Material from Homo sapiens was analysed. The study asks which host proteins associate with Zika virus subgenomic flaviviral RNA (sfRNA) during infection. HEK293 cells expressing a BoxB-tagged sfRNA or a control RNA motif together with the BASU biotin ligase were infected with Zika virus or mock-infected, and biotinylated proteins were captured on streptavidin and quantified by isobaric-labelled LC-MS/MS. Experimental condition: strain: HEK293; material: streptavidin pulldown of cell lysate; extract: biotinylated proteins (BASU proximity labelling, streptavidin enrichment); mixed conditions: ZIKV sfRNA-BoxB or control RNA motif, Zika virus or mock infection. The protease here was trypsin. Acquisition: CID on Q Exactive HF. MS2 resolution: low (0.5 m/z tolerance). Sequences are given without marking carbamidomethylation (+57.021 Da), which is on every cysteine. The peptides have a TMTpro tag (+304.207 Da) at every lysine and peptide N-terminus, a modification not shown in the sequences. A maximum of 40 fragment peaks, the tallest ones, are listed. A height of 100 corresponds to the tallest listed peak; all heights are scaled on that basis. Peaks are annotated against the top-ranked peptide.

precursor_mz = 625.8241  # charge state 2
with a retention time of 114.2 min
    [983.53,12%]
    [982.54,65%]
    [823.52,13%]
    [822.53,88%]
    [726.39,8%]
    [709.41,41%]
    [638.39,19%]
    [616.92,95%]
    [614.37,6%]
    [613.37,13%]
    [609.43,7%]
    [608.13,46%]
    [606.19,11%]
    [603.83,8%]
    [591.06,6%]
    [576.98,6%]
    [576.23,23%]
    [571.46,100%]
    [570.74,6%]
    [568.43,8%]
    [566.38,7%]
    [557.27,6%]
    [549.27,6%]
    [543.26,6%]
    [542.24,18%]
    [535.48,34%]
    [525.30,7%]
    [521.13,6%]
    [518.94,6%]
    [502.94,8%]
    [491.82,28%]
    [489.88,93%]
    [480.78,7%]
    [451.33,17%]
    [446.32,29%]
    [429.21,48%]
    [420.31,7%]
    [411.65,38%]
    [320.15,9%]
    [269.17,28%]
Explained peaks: {"y2": 269.17, "y3": 429.21, "b2": 525.30, "y4": 542.24, "y4 isotope": 543.26, "y5": 613.37, "y5 isotope": 614.37, "p-H2O 2+": 616.92, "b3": 638.39, "b4": 709.41, "y6": 726.39, "b5": 822.53, "b5 isotope": 823.52, "b6": 982.54, "b6 isotope": 983.53}
Rank 1: GYLALCSY (99%)
Modified residues: only the fixed ones
Mass error: -0.1 ppm
Intensity explained: 47%
Cleavages seen: 5 of 7
Source protein: Cell division cycle protein 27 homolog (CDC27, P30260)
Observed mass: 1249.634 Da
Peptide ends: one end was not made by the enzyme